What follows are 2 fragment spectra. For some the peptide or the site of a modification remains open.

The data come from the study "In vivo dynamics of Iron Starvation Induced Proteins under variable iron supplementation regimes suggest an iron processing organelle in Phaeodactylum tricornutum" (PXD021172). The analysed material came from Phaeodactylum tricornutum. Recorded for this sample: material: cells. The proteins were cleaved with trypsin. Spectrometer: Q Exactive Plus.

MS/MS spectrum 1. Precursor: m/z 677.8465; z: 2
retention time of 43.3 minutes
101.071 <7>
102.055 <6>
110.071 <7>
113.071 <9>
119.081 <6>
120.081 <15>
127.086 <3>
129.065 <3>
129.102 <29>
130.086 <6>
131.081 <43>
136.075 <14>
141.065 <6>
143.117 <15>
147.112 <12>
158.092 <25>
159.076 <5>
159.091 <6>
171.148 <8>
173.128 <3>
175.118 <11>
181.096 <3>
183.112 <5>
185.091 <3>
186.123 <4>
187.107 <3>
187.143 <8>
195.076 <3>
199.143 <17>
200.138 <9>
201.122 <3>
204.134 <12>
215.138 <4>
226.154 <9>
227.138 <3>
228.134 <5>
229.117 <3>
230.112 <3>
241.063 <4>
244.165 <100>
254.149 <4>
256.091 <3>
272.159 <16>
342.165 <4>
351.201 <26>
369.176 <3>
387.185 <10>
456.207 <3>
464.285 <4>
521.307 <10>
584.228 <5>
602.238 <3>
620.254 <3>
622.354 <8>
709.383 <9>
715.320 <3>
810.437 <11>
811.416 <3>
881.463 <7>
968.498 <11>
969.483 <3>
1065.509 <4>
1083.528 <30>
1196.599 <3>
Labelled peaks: y1 +K (147.112), y2 +G (204.134), y3 +F (351.201), y4 +I (464.285), y5 +G (521.307), y6 +T (622.354), y7 +S (709.383), y8 +T (810.437), y9 +A (881.463), y10 +S (968.498), y11 +D (1083.528), b1 +[Carbamidomethyl]-T (159.076), b2 +L (272.159), b3 +D (387.185), y1-H2O (129.102), y1-NH3 (130.086), y2-H2O (186.123), y2-NH3 (187.107), y11-H2O (1065.509), b2-H2O (254.149), b3-H2O (369.176), b4-H2O (456.207), b7-H2O (715.320), a1 (131.081), a2 (244.165), LD-CO internal (201.122), LD internal (229.117), imm(F) (120.081)
Best hit: [Carbamidomethyl]-TLDSATSTGIFGK
ID confidence: 70%
Alternative assignments: -

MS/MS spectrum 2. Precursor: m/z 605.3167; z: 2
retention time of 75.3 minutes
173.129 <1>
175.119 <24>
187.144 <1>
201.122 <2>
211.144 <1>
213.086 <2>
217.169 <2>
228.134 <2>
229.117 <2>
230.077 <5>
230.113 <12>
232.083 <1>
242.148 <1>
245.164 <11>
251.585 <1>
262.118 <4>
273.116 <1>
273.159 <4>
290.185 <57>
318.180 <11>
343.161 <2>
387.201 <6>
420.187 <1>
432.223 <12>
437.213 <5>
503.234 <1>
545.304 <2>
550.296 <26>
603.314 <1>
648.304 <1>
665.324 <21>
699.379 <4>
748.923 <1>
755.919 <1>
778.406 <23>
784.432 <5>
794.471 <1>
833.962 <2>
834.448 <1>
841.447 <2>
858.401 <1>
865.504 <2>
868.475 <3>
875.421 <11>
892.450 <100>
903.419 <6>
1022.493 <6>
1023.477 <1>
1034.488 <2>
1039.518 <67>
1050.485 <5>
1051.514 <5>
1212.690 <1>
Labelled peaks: y1 +R (175.119), y3 +FD (437.213), y4 +L (550.296), y5 +D (665.324), y6 +L (778.406), y7 +N (892.450), y8 +F (1039.518), b2 +[Carbamidomethyl]-IF (318.180), b3 +N (432.223), b4 +L (545.304), y2-NH3 (273.116), y3-NH3 (420.187), y7-NH3 (875.421), y8-NH3 (1022.493), a2 (290.185), LD-CO internal (201.122), NL internal (228.134), LD internal (229.117), FN internal (262.118), NLD internal (343.161)
Best hit: [Carbamidomethyl]-IFNLDLFDR
ID confidence: 90%
Alternative assignments: -
Calculated monoisotopic mass: 1208.6190 Da
Matched intensity: 80%
Source protein: Uncharacterized protein (PHATR_46917, B5Y470)
Taxon: Phaeodactylum tricornutum